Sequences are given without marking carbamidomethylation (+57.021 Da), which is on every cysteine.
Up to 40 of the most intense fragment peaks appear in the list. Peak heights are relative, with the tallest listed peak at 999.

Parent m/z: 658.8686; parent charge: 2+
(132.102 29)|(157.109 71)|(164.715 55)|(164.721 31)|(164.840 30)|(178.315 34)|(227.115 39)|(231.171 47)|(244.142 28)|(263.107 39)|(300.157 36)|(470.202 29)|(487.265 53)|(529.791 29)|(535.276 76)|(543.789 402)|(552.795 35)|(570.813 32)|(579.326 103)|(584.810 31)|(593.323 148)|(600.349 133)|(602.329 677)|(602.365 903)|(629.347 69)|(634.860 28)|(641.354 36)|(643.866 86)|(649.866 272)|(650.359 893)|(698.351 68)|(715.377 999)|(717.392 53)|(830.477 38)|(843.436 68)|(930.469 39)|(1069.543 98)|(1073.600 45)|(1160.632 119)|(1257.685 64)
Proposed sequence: RSGSVIDQSRVL (confidence 99%)
Modified residues: none
Molecular formula: C54H97N19O19
Calculated mass: 1315.7208 Da
Error: +1.4 ppm
Intensity explained: 76%
Bonds covered: 9 of 11
From protein: Uromodulin (UMOD, P07911)
Observed mass: 1315.723 Da
Fragment ions:
m/z 132.102: y1
m/z 227.115: b2-NH3
m/z 231.171: y2
m/z 244.142: b2
m/z 487.265: b5
m/z 535.276: b10-NH3 2+
m/z 543.789: b10 2+
m/z 584.810: b11-NH3 2+
m/z 593.323: b11 2+
m/z 600.349: b6
m/z 602.365: y5
m/z 649.866: prec-H2O 2+
m/z 650.359: prec-NH3 2+
m/z 698.351: b7-NH3
m/z 715.377: b7
m/z 717.392: y6
m/z 830.477: y7
m/z 843.436: b8
m/z 930.469: b9
m/z 1069.543: b10-NH3
m/z 1073.600: y10
m/z 1160.632: y11

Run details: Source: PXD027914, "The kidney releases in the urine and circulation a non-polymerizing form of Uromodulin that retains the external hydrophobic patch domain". Material from Homo sapiens was analysed. Proteolysis: chymotrypsin. Precursors were fragmented using HCD.